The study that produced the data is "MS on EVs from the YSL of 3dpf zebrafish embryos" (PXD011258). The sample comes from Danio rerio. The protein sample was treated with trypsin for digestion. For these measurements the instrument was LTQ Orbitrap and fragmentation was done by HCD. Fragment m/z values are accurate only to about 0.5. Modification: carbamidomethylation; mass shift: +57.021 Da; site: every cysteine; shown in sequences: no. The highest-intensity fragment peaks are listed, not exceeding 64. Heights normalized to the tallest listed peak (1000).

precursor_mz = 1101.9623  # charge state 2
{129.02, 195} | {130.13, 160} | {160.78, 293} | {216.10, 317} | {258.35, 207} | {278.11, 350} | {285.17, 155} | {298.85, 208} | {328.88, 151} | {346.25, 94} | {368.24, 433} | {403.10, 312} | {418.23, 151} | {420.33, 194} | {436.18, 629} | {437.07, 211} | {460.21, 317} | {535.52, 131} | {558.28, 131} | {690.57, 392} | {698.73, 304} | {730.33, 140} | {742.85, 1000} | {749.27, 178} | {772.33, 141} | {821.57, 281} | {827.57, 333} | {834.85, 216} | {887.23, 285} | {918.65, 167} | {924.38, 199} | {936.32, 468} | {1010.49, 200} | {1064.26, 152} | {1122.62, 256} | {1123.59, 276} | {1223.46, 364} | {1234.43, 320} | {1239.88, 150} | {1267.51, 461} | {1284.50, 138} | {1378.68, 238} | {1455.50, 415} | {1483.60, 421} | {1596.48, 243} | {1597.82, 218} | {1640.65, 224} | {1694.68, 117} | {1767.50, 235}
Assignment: [+26.0157]-YRNPSNCYGEESNAVCEK
ID confidence: 85%
Close rivals: -
Modifications: an acetaldehyde adduct on the N-terminus
Intensity explained: 33%
Bonds covered: 8 of 17
Observed mass: 2201.910 Da
Identified fragments:
y3 436.18
y8 936.32
y10 1122.62
b2 346.25
b3 460.21
b10 1267.51
b11++ 698.73
b12 1483.60
b14++ 834.85
y1-H2O 129.02
y3-H2O 418.23
b11-H2O 1378.68
a6 730.33
a14 1640.65
y3 isotope 437.07